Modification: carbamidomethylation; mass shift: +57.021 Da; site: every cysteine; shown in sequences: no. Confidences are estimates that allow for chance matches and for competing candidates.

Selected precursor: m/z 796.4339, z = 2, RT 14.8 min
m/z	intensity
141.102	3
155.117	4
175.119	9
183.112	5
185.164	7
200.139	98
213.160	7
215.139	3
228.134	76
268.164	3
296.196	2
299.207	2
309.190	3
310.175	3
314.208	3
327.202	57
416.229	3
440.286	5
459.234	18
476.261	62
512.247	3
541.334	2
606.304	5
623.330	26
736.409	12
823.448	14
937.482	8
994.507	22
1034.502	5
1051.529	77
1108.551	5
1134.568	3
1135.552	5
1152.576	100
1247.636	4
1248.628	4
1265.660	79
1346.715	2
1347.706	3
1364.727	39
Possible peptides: {"NIVLTGGNSLFPGFR": 0.99}
Modified residues: none; Chemical formula: C73H114N20O20; Precursor mass error: +0.9 ppm; Matched intensity: 96%; Bonds covered: 11 of 14; Precursor neutral mass: 1590.853 Da
Peaks accounted for: y1 = 175.119, IV-CO internal = 185.164, a2 = 200.139, IV internal = 213.160, LT internal = 215.139, b2 = 228.134, VLT-H2O internal = 296.196, a3 = 299.207, b3-H2O = 309.190, b3-NH3 = 310.175, VLT internal = 314.208, b3 = 327.202, b4 = 440.286, y4-NH3 = 459.234, y4 = 476.261, b5 = 541.334, y5-NH3 = 606.304, y5 = 623.330, y6 = 736.409, y7 = 823.448, y8 = 937.482, y9 = 994.507, y10-NH3 = 1034.502, y10 = 1051.529, y11-H2O = 1134.568, y11-NH3 = 1135.552, y11 = 1152.576, y12-NH3 = 1248.628, y12 = 1265.660, y13-H2O = 1346.715, y13-NH3 = 1347.706, y13 = 1364.727

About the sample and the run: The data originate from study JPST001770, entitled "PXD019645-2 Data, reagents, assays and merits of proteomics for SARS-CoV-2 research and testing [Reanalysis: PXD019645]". The study provides deep-scale proteomes of cell lines used in SARS-CoV-2 research (Calu-3, Caco-2, ACE2-transfected A549 and Vero E6) and follows proteome changes in Vero E6 cells on viral infection. It also builds spectral libraries for DIA and PRM assays of SARS-CoV-2 proteins. The digest was prepared with trypsin. Instrument: Orbitrap Fusion Lumos.